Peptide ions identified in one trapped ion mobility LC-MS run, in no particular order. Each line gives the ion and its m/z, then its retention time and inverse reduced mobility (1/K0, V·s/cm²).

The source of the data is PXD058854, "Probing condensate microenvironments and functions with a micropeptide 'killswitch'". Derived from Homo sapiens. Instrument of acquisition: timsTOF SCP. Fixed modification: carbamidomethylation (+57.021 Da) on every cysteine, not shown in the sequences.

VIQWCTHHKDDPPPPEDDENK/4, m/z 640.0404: 17.8 min, 1/K0 0.912
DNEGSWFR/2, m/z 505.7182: 29.0 min, 1/K0 0.807
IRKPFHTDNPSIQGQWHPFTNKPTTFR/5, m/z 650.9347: 30.3 min, 1/K0 0.936
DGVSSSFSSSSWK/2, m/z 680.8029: 28.8 min, 1/K0 0.958
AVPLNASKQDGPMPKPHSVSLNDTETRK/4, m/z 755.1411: 23.3 min, 1/K0 1.012
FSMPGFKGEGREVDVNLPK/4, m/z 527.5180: 38.3 min, 1/K0 0.863
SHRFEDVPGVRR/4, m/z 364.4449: 15.5 min, 1/K0 0.703
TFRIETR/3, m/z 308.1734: 17.7 min, 1/K0 0.658
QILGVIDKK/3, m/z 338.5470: 24.3 min, 1/K0 0.674
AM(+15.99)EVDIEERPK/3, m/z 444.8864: 16.5 min, 1/K0 0.741
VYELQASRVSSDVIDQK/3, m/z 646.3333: 30.6 min, 1/K0 0.933
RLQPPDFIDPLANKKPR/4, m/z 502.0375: 35.7 min, 1/K0 0.798
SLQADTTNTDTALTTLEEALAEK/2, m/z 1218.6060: 56.1 min, 1/K0 1.322
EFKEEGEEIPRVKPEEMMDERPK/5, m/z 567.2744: 29.6 min, 1/K0 0.835
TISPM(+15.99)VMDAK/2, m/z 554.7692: 23.2 min, 1/K0 0.863
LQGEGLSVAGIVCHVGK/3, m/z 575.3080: 39.1 min, 1/K0 0.918
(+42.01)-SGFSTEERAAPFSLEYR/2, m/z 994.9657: 42.4 min, 1/K0 1.203
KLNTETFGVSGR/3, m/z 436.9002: 21.6 min, 1/K0 0.758
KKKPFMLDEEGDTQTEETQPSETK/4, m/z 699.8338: 20.2 min, 1/K0 0.880
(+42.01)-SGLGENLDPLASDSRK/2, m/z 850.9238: 38.6 min, 1/K0 1.100
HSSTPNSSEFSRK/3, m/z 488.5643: 11.5 min, 1/K0 0.816
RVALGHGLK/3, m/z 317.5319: 13.4 min, 1/K0 0.663
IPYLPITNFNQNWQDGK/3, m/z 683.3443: 51.1 min, 1/K0 0.895
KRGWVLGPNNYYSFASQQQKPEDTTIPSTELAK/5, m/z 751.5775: 39.0 min, 1/K0 1.000
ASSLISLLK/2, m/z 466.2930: 43.7 min, 1/K0 0.808
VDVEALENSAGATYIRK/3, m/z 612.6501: 34.7 min, 1/K0 0.910
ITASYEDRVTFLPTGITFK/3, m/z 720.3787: 47.8 min, 1/K0 0.979
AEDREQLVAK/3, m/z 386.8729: 12.7 min, 1/K0 0.706
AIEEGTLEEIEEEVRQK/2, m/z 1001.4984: 42.5 min, 1/K0 1.262
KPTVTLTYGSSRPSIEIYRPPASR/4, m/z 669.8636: 32.5 min, 1/K0 0.939
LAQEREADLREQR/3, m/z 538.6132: 12.9 min, 1/K0 0.818
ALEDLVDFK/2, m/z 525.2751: 41.7 min, 1/K0 0.840
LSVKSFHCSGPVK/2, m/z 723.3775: 27.2 min, 1/K0 1.029
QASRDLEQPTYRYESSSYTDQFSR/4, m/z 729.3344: 27.8 min, 1/K0 0.965
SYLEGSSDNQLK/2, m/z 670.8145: 20.5 min, 1/K0 0.962
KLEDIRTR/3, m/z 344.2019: 12.3 min, 1/K0 0.692
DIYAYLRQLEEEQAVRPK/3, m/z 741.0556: 48.1 min, 1/K0 0.968
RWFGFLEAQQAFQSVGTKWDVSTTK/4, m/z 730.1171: 52.9 min, 1/K0 0.933
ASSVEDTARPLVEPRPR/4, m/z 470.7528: 22.0 min, 1/K0 0.808
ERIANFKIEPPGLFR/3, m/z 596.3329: 41.2 min, 1/K0 0.833
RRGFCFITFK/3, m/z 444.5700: 34.2 min, 1/K0 0.776
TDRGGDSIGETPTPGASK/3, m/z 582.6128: 15.3 min, 1/K0 0.802
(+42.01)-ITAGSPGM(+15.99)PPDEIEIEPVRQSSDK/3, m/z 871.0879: 32.1 min, 1/K0 0.975
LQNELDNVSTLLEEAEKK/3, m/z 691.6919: 48.3 min, 1/K0 0.957
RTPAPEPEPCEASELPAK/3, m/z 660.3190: 22.7 min, 1/K0 0.893
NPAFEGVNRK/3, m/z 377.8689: 14.9 min, 1/K0 0.711
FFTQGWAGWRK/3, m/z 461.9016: 36.9 min, 1/K0 0.768
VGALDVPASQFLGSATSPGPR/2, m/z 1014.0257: 45.5 min, 1/K0 1.152
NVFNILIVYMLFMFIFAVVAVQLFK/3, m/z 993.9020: 66.2 min, 1/K0 1.254
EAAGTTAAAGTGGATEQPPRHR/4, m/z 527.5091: 11.9 min, 1/K0 0.834
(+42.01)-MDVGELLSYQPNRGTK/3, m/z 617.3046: 48.3 min, 1/K0 0.849
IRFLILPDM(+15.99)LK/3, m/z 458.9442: 47.0 min, 1/K0 0.777
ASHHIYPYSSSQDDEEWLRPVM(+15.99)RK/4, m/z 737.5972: 29.0 min, 1/K0 0.939
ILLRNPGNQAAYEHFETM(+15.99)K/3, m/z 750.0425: 28.5 min, 1/K0 0.974
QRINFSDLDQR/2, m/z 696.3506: 26.9 min, 1/K0 1.009
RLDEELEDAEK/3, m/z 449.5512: 21.1 min, 1/K0 0.756
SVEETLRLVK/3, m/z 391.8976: 29.1 min, 1/K0 0.704
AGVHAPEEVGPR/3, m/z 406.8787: 16.3 min, 1/K0 0.741
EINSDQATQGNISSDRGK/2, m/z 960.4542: 13.5 min, 1/K0 1.141
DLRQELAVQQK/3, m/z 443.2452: 24.9 min, 1/K0 0.750
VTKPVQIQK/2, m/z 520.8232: 13.1 min, 1/K0 0.862
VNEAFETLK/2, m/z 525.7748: 28.8 min, 1/K0 0.849
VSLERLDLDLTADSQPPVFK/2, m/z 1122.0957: 48.6 min, 1/K0 1.237
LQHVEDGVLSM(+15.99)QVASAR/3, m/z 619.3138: 32.6 min, 1/K0 0.895
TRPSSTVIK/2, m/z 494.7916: 11.9 min, 1/K0 0.837
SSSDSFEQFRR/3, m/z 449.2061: 20.2 min, 1/K0 0.731
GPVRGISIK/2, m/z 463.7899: 19.3 min, 1/K0 0.812
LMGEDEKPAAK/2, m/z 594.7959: 13.1 min, 1/K0 0.900
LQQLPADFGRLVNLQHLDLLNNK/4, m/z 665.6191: 53.5 min, 1/K0 0.920